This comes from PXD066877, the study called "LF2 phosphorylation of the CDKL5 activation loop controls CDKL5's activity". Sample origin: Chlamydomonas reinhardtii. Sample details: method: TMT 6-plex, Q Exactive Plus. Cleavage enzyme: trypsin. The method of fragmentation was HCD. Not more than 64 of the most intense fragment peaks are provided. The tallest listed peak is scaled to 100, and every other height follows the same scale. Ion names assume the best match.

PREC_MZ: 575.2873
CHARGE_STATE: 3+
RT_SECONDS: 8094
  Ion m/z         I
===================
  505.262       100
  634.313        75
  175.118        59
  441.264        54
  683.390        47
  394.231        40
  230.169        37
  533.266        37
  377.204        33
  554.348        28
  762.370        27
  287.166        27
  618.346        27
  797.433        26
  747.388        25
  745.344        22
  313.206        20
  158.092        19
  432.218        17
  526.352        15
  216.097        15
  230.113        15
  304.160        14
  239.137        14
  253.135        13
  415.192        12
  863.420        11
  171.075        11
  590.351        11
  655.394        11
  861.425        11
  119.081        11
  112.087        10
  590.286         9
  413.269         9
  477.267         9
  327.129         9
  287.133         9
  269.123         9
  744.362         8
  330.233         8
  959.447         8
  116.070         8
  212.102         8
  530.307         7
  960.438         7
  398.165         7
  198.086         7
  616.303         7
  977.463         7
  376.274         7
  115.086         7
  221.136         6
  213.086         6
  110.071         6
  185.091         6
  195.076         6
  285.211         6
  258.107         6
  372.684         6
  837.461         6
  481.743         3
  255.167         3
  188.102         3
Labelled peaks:
mz,ion
505.262,b2
634.313,y5
175.118,y1
441.264,b2-CH4SO
683.390,b4-CH4SO
230.169,cleaved tag
533.266,y4
377.204,b1
554.348,b3-CH4SO
762.370,y6
618.346,b3
797.433,b5-CH4SO
747.388,b4
745.344,y6-NH3
158.092,y1-NH3
432.218,y3
216.097,internal NT
230.113,internal TQ
304.160,y2
415.192,y3-NH3
863.420,y7
590.351,a3
861.425,b5
112.087,Imm-R-NH3
477.267,a2
287.133,y2-NH3
744.362,y6-H2O
959.447,y8-H2O
212.102,internal TQ-H2O
960.438,y8-NH3
198.086,internal NT-H2O
616.303,y5-H2O
977.463,y8
258.107,internal QE
372.684,y6-H2O(2+)
188.102,internal NT-CO
Interpretation: [TMT6plex]-M[Oxidation]QLENTQTTQER
Match confidence: almost certain, 99%
Modified residues: a TMT 6/10/11-plex tag on the N-terminus and oxidation on M1
Formula: C66[13C]4H119N20[15N]O27S
Calculated mass: 1722.8410 Da
Mass error: -0.5 ppm
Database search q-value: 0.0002
Protein: Intraflagellar transport protein 74 (IFT74, Q6RCE1)
Location: 476-487
Residues the ladder does not order: none